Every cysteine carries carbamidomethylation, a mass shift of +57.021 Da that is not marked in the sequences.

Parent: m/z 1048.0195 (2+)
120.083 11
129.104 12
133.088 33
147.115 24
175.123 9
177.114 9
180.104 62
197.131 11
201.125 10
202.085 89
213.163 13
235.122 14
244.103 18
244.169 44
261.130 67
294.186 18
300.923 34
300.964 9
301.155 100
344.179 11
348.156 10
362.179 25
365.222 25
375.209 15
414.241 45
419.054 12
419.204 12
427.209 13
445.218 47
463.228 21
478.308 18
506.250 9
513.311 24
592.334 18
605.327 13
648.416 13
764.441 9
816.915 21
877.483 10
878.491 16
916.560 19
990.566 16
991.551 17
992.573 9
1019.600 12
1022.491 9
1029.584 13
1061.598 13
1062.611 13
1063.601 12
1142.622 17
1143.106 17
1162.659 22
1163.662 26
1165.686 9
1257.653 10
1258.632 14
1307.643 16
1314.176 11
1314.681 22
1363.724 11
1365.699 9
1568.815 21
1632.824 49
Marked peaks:
y1: 147.115
y2: 244.169
y3: 375.209
y4: 506.250
y5: 605.327
y14: 1632.824
y14 2+: 816.915
b2: 261.130
b3: 362.179
b4: 463.228
y1-H2O: 129.104
y14-CH4SO: 1568.815
b2-CH4SO: 197.131
b4-H2O: 445.218
Best match: IM(ox)TTPDIDLM(ox)VLDVMMPK (0.90)
Cleavages seen: 8 of 17
Protein: DNA-binding response regulator (CKN69_02340, A0A2R8A4P0)
Location: 40-57
Organism: Carnobacterium divergens
Residues the ladder does not order: I1-M2, P5-D13

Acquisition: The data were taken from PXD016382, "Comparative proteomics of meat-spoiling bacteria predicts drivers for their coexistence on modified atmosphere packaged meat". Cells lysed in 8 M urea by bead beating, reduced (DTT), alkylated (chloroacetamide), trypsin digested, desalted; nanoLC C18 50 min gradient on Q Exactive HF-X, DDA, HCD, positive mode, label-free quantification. Sample conditions: material: bacterial cells; medium: meat simulation medium; time: exponential growth phase. The digest was prepared with trypsin. Setup: Q Exactive HF-X, HCD.